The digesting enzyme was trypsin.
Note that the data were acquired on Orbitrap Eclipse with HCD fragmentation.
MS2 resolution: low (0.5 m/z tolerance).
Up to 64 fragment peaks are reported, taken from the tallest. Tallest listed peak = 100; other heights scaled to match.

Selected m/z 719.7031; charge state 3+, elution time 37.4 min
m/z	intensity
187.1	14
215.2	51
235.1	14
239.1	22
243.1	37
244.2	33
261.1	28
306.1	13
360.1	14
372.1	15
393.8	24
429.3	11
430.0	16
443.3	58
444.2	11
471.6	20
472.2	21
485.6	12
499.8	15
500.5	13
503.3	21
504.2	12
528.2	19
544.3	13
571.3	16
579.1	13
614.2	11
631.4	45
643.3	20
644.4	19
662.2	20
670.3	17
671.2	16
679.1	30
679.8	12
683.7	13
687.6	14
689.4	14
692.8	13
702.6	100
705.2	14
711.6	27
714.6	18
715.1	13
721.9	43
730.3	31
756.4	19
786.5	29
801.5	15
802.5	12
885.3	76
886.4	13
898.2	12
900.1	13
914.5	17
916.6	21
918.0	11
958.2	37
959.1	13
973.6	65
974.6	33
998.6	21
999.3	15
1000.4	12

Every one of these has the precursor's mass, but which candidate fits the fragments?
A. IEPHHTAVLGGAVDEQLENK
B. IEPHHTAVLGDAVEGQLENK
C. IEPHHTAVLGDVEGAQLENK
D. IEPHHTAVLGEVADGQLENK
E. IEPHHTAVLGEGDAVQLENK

E: IEPHHTAVLGEGDAVQLENK. Matched b and y ions per candidate: 17 for A, 18 for B, 17 for C, 17 for D and 22 for E.

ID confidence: near certain
Fragment assignments: 215.2 (a2), 239.1 (b4^2+), 243.1 (b2), 261.1 (y2), 393.8 (b7^2+), 443.3 (b8^2+), 499.8 (b9^2+), 503.3 (y4), 528.2 (b10^2+), 614.2 (b5), 631.4 (y5), 679.1 (b13^2+), 714.6 (b14^2+), 721.9 (y14^2+), 730.3 (y6), 786.5 (b7), 801.5 (y7), 885.3 (b8), 886.4 (b8 isotope), 916.6 (y8), 958.2 (y18^2+), 973.6 (y9), 974.6 (y9 isotope), 998.6 (b9)